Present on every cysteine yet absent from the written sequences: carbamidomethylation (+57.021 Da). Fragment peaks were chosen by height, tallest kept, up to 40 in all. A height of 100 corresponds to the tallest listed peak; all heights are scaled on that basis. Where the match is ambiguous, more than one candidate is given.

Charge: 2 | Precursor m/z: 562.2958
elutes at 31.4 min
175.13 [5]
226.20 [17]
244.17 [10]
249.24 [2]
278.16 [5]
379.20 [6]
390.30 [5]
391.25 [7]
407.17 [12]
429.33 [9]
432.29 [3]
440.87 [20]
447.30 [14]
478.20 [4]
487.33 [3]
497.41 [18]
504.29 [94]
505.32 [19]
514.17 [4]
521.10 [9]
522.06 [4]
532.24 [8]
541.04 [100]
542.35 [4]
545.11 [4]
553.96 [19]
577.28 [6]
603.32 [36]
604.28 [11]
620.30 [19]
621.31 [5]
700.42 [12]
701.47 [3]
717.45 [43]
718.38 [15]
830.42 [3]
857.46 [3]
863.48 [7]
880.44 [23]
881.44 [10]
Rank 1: [Carbamyl]-SLYNVGGSKR
Match probability: 90%
Molecular formula: C47H78N16O16 | Precursor mass error: -1.0 ppm | Explained intensity: 71% | Bond coverage: 8 of 9 | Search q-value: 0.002 | Source protein: Keratin, type II cytoskeletal 5 (Krt5, Q922U2) | Residues: 61-70 | Species: Mus musculus | Observed mass: 1122.577 Da
Matched peaks: 175.13 y1 | 226.20 b2-H2O | 244.17 b2 | 379.20 a3 | 390.30 y3 | 407.17 b3 | 429.33 y4-H2O | 440.87 y8²⁺ | 447.30 y4 | 487.33 y5-NH3 | 497.41 y9²⁺ | 504.29 y5 | 505.32 y5 isotope | 521.10 b4 | 522.06 b4 isotope | 603.32 y6 | 604.28 y6 isotope | 620.30 b5 | 621.31 b5 isotope | 700.42 y7-NH3 | 701.47 y7-NH3 isotope | 717.45 y7 | 718.38 y7 isotope | 863.48 y8-NH3 | 880.44 y8 | 881.44 y8 isotope

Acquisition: Species: Mus musculus. Experimental condition: treatment: pulsed SILAC heavy lysine diet. The proteins were cleaved with trypsin. Fragmentation by CID. Fragments were measured at unit resolution, so match them within 0.5 m/z.